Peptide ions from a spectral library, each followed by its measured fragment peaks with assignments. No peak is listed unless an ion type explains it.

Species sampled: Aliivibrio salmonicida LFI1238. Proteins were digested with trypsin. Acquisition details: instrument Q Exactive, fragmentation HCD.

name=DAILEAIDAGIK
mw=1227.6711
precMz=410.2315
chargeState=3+
       m/e      Abund Annotation
   86.0970        100   imm. L/I
   88.0399          3         a1
  102.0554          8     imm. E
  129.1024          7     y1-H2O
  130.0864          6     y1-NH3
  147.1128         14         y1
  157.1336          5 int. AI-CO
  159.0765         14         a2
  185.1285          2    int. AI
  187.0714         12         b2
  199.1804          5 int. IL-CO
  201.1237          1 int. ID-CO
  215.1392          3 int. LE-CO
  227.1754          3    int. IL
  229.1182          1    int. ID
  243.1339          5    int. LE
  244.0927         10   int. DAG
  260.1967          3         y2
  272.1606          3         a3
  300.1553         14         b3
  308.6871          1      y6 2+
  314.1707          4   int. LEA
  317.2183          7         y3
  356.2175          1   int. ILE
  357.1766          3  int. IDAG
  371.1918          1  int. AIDA
  388.2552         12         y4
  413.2393          3         b4
  429.1973          3  int. EAID
  485.2713          1     y5-H2O
  503.2824         23         y5
  514.2882          1         a5
  542.2825          2         b5
  613.3183          2         b6
  616.3669          4         y6
  687.4029          3         y7
  816.4451          2         y8
Estimated confidence: 99%

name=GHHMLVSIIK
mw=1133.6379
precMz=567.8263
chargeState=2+
       m/e      Abund Annotation
   84.0813         32 imm. K-NH3
   86.0969        100   imm. L/I
  101.1076          2     imm. K
  104.0532          3     imm. M
  110.0715         49     imm. H
  129.1023         45     y1-H2O
  130.0863         33     y1-NH3
  147.1127         53         y1
  167.0926         21         a2
  173.1285          3 int. SI-CO
  195.0875         66         b2
  201.1230          4    int. SI
  260.1965         20         y2
  269.1060         11    int. HM
  282.1809          3 int. LVS-H2O
  300.1920          3   int. LVS
  314.1356         31     b3-H2O
  332.1457         10         b3
  381.6892          4      b7 2+
  382.1905          6   int. HML
  460.3134          5         y4
  463.1858          5         b4
  470.7857         12      y8 2+
  481.2586          5  int. HMLV
  559.3823          3         y5
  576.2693          3         b5
  672.4639          6         y6
  675.3363          4         b6
  744.3583          7     b7-H2O
  762.3703          3         b7
  803.5049          7         y7
  857.4425          4     b8-H2O
  940.5659          5         y8
Estimated confidence: 99%